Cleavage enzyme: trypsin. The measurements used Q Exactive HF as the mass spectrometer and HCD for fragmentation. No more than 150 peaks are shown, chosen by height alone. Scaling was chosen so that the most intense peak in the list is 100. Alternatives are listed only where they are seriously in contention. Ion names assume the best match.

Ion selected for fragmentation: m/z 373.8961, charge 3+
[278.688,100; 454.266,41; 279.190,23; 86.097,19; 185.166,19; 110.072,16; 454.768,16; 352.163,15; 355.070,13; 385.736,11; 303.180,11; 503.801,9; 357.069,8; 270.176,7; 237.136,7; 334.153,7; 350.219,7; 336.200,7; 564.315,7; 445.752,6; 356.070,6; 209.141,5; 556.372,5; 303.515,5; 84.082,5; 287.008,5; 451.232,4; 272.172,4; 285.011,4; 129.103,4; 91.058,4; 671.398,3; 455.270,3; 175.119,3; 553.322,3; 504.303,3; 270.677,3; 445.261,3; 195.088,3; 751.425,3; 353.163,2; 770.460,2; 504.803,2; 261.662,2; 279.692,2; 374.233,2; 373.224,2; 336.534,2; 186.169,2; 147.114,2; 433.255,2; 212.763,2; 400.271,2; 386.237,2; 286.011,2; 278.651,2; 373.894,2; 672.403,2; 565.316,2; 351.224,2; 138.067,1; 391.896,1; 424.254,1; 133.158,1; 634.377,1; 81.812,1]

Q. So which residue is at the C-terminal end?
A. R, arginine.

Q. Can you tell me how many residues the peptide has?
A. 9 residues long.

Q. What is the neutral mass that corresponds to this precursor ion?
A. 1118.666 Da; that is (m/z − 1.00728) times 3.

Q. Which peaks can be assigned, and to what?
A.
m/z 175.119: y1
m/z 272.172: y2
m/z 556.372: y4
m/z 278.688: y4 2+
m/z 671.398: y5
m/z 336.200: y5 2+
m/z 770.460: y6
m/z 385.736: y6 2+
m/z 454.266: y7 2+
m/z 303.180: y7 3+
m/z 503.801: y8 2+
m/z 350.219: b3
m/z 564.315: b5
m/z 270.176: y4-NH3 2+
m/z 445.261: y7-H2O 2+
m/z 445.752: y7-NH3 2+
m/z 185.166: a2
m/z 373.894: p 3+
m/z 209.141: VH-CO internal
m/z 237.136: VH internal
m/z 352.163: HVD internal
m/z 451.232: VHVD internal
m/z 84.082: imm(K-NH3)
m/z 86.097: imm(L/I)
m/z 110.072: imm(H)
m/z 186.169: a2 iso1
m/z 270.677: y4-NH3 2+ iso1
m/z 279.190: y4 2+ iso1
m/z 279.692: y4 2+ iso2
m/z 303.515: y7 3+ iso1
m/z 351.224: b3 iso1
m/z 353.163: HVD internal iso1
m/z 386.237: y6 2+ iso1
m/z 454.768: y7 2+ iso1
m/z 455.270: y7 2+ iso2
m/z 504.303: y8 2+ iso1
m/z 504.803: y8 2+ iso2
m/z 565.316: b5 iso1
m/z 672.403: y5 iso1

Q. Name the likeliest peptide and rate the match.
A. LVHVDKRPR 99%